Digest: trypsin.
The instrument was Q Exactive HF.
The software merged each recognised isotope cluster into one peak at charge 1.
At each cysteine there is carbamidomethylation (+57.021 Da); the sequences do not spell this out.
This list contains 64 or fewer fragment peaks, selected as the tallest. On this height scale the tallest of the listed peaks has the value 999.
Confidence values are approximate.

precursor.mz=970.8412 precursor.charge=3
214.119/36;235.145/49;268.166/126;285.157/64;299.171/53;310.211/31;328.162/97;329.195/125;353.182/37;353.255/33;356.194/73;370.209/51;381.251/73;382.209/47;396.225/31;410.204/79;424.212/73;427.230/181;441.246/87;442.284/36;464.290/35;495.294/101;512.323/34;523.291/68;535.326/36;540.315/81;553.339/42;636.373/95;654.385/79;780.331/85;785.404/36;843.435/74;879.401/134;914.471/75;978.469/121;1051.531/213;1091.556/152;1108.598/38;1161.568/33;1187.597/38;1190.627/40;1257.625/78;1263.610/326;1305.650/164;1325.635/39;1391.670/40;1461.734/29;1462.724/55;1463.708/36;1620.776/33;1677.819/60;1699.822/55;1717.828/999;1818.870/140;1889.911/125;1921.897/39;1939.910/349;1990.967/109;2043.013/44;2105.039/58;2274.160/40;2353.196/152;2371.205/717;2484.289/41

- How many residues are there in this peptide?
  Peptide length = 31 residues.

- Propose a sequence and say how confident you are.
  AAVNALPGLLTATPGTAQPDHAGGTGEIPGR [almost certain]

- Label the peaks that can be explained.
  - y18, 1717.828
- y25, 2371.205
- y13, 1263.610
- y11, 1051.531
- b5, 427.230
- y25-H2O, 2353.196
- y19, 1818.870
- LPG internal, 268.166
- y3, 329.195
- y20, 1889.911
- y21, 1990.967
- b6, 540.315
- b5-NH3, 410.204
- y10, 914.471
- y9, 843.435
- b4, 356.194
- LPGL internal, 381.251
- b6-NH3, 523.291
- AVN internal, 285.157
- y18-H2O, 1699.822
- NAL internal, 299.171
- PGLLTA internal, 553.339
- y26, 2484.289
- y14, 1391.670
- y24, 2274.160
- VN internal, 214.119
- a6, 512.323
- y17, 1620.776
- NALP internal, 396.225

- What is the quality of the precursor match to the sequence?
  Calc. m/z 970.8405, error +0.8 ppm.